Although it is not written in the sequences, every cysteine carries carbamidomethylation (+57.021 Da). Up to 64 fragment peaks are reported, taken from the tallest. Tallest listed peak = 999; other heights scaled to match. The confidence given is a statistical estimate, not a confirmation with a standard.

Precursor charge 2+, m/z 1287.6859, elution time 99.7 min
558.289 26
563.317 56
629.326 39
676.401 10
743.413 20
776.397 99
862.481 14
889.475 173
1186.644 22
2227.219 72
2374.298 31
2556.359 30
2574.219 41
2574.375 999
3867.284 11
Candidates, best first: {"AEFPLAFIPELNSQVLELPYVGK": 0.90}
Modified residues: none
Elemental formula: C123H188N26O34
Precursor mass error: -8.1 ppm
Intensity explained: 92%
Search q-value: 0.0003
Observed mass: 2573.357 Da
Assignments: 558.289 b5, 563.317 y5, 629.326 b6, 676.401 y6, 776.397 b7, 889.475 b8, 2227.219 y20, 2374.298 y21, 2574.375 precursor

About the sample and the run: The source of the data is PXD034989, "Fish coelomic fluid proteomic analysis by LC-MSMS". Peptides were generated by digestion with trypsin. Instrument | timsTOF Pro.